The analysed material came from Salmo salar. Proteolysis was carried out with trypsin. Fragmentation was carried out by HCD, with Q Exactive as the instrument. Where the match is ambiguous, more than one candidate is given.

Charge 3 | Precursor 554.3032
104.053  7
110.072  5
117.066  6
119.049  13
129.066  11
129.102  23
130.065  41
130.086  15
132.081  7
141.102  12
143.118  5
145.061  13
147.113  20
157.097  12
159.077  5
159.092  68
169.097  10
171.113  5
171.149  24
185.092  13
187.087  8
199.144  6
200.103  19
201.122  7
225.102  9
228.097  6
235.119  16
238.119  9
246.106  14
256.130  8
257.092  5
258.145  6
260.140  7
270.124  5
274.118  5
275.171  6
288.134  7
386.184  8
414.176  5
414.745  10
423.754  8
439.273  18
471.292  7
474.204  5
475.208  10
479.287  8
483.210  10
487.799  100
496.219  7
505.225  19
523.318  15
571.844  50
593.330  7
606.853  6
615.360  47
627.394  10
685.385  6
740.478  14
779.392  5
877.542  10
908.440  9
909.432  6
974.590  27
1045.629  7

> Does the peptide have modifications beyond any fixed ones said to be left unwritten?
No.

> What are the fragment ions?
147.113 → y1
275.171 → y2
471.292 → y4
627.394 → y5
740.478 → y6
877.542 → y7
439.273 → y7++
974.590 → y8
487.799 → y8++
1045.629 → y9
523.318 → y9++
571.844 → y10++
615.360 → y11++
145.061 → b2
246.106 → b3
129.102 → y1-H2O
130.086 → y1-NH3
258.145 → y2-NH3
479.287 → y8-NH3++
228.097 → b3-H2O
414.176 → b4-H2O
117.066 → a2
141.102 → internal PA-CO
157.097 → internal SP-CO
159.077 → internal GT
169.097 → internal PA
185.092 → internal SP
235.119 → internal PH
238.119 → internal SPA-H2O
256.130 → internal SPA
260.140 → internal TW-CO
270.124 → internal TW-H2O
274.118 → internal WS
288.134 → internal TW
110.072 → immonium H
159.092 → immonium W

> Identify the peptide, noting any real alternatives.
SGTWSPAPHIRPVQK 0.99